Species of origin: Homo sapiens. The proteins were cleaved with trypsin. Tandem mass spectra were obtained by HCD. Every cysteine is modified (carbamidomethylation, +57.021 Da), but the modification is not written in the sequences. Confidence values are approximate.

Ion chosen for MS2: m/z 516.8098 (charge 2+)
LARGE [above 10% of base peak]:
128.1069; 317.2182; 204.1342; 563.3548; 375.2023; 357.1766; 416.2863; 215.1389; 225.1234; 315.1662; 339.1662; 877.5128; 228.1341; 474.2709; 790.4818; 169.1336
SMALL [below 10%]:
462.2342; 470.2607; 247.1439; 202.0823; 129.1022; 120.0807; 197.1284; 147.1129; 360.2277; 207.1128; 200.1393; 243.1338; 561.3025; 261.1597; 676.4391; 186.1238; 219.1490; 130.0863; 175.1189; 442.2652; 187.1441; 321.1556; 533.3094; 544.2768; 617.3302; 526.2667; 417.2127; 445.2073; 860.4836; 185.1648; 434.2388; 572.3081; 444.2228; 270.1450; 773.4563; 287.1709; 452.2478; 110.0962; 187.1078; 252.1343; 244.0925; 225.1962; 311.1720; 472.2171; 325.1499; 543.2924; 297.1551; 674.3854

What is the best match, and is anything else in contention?
[+42.0106]-LSNIFVIGK
Posterior probability: 99%

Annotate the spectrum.
128.1069: a1 | 317.2182: y3 | 204.1342: y2 | 563.3548: y5 | 375.2023: NIF internal | 357.1766: b3 | 416.2863: y4 | 215.1389: a2 | 225.1234: b2-H2O | 315.1662: SNI internal | 339.1662: b3-H2O | 877.5128: y8 | 228.1341: NI internal | 474.2709: NIFV internal | 790.4818: y7 | 462.2342: SNIF internal | 470.2607: b4 | 247.1439: FV internal | 202.0823: SN internal | 129.1022: y1-H2O | 120.0807: F immonium | 147.1129: y1 | 360.2277: IFV internal | 200.1393: NI-CO internal | 243.1338: b2 | 261.1597: IF internal | 676.4391: y6 | 186.1238: y2-H2O | 219.1490: FV-CO internal | 130.0863: y1-NH3 | 442.2652: a4 | 617.3302: b5 | 860.4836: y8-NH3 | 773.4563: y7-NH3 | 452.2478: b4-H2O | 187.1078: y2-NH3 | 297.1551: SNI-H2O internal